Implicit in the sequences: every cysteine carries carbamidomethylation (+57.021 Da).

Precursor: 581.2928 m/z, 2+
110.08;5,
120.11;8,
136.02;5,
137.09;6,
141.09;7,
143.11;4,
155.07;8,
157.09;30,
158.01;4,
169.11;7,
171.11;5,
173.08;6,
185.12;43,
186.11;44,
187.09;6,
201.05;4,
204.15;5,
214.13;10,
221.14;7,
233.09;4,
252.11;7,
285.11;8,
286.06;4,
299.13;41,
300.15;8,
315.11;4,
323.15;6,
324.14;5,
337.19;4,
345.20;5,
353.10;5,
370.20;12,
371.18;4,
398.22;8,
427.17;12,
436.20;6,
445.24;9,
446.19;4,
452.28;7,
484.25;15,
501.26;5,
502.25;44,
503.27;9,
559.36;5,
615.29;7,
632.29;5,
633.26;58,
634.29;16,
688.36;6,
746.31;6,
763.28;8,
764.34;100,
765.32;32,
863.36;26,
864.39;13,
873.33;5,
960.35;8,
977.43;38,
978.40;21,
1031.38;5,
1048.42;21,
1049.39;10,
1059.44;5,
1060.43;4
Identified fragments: [(445.24, "y3"), (502.25, "y4"), (633.26, "y5"), (764.34, "y6"), (863.36, "y7"), (977.43, "y8"), (1048.42, "y9"), (299.13, "b3"), (398.22, "b4"), (427.17, "y3-H2O"), (484.25, "y4-H2O"), (615.29, "y5-H2O"), (746.31, "y6-H2O"), (1031.38, "y9-NH3"), (157.09, "a2"), (370.20, "a4"), (501.26, "a5"), (632.29, "a6"), (185.12, "y1 or b2"), (136.02, "immonium Y"), (503.27, "y4 13C"), (634.29, "y5 13C"), (765.32, "y6 13C"), (864.39, "y7 13C"), (978.40, "y8 13C"), (1049.39, "y9 13C")]
Candidate peptides:
#1 LANVMMGPYR[Label:13C(6)15N(4)] (very high, 99%)
Theoretical neutral mass: 1160.5710 Da
Mass error: +0.0 ppm
Matched intensity: 70%
Backbone bonds with an ion: 7 of 9
Precursor neutral mass: 1160.571 Da

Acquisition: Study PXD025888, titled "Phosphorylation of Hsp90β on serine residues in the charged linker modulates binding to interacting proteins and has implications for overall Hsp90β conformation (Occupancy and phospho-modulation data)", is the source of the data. Origin (species): Homo sapiens. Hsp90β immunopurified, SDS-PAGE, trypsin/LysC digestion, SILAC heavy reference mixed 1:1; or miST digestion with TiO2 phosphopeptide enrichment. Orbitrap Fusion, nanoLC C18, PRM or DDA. The data come from Orbitrap Fusion. Fragment tolerance: 0.5 m/z.